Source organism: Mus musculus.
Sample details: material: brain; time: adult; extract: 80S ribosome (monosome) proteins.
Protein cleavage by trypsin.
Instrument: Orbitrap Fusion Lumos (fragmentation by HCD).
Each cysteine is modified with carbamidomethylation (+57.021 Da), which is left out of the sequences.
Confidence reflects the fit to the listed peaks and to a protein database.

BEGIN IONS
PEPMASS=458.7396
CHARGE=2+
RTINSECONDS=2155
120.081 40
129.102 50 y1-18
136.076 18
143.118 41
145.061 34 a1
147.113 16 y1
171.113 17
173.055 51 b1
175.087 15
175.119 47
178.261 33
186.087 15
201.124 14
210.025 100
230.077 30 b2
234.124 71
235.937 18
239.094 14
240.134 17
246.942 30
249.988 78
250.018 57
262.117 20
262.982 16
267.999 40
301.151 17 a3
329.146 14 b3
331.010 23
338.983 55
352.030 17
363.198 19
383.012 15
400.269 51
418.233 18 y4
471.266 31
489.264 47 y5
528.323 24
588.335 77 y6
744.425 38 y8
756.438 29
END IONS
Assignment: (+43.01)-EGVVAAAEK (90%)
Mods: carbamylation on the N-terminus | Molecular formula: C38H65N11O15 | Monoisotopic mass: 915.4662 Da | Precursor error: -1.6 ppm | Intensity explained: 29% | Backbone bonds with an ion: 6 of 8 | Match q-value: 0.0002